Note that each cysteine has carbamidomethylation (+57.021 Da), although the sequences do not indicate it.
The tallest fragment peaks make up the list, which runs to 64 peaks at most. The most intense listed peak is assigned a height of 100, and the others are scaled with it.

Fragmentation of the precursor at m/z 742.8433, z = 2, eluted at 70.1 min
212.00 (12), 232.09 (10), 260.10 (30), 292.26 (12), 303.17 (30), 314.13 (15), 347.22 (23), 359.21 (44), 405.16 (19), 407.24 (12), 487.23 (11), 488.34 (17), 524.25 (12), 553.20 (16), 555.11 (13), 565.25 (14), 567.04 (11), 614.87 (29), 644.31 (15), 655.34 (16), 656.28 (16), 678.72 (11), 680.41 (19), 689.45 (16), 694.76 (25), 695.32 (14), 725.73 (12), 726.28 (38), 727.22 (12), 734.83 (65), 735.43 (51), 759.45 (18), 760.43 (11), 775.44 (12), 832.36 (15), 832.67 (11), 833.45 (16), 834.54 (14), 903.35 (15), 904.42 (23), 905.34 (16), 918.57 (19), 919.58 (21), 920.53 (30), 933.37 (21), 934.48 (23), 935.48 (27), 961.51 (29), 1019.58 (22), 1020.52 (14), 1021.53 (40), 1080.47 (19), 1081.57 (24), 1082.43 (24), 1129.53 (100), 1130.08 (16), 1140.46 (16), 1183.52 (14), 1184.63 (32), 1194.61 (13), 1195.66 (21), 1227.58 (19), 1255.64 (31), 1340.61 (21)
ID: ACAYTCGDVGAVLK
Confidence in the match: 90%
Competing matches: none in contention
Molecular formula: C62H101N17O21S2
Calculated monoisotopic mass: 1483.6799 Da
Error: -5.3 ppm
Cleavages seen: 7 of 13
Measured neutral mass: 1483.672 Da
Ions assigned:
212.00 12 none
232.09 10 b2
260.10 30 y2
292.26 12 none
303.17 30 b3
314.13 15 none
347.22 23 none
359.21 44 y3
405.16 19 none
407.24 12 none
487.23 11 y5
488.34 17 none
524.25 12 none
553.20 16 none
555.11 13 none
565.25 14 none
567.04 11 b5
614.87 29 none
644.31 15 none
655.34 16 none
656.28 16 none
678.72 11 none
680.41 19 none
689.45 16 none
694.76 25 none
695.32 14 none
725.73 12 none
726.28 38 none
727.22 12 none
734.83 65 precursor-NH3++
735.43 51 none
759.45 18 none
760.43 11 none
775.44 12 none
832.36 15 none
832.67 11 none
833.45 16 none
834.54 14 none
903.35 15 none
904.42 23 none
905.34 16 none
918.57 19 y9
919.58 21 none
920.53 30 none
933.37 21 none
934.48 23 none
935.48 27 none
961.51 29 none
1019.58 22 y10
1020.52 14 y10 M+1
1021.53 40 none
1080.47 19 none
1081.57 24 none
1082.43 24 none
1129.53 100 none
1130.08 16 none
1140.46 16 none
1183.52 14 none
1184.63 32 none
1194.61 13 none
1195.66 21 none
1227.58 19 none
1255.64 31 none
1340.61 21 none

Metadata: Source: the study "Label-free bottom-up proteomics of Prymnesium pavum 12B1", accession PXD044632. The specimen is from Prymnesium parvum. The protease used was trypsin. The instrument in this experiment was Orbitrap Fusion; ions were fragmented by CID. MS2 resolution: low (0.5 m/z tolerance).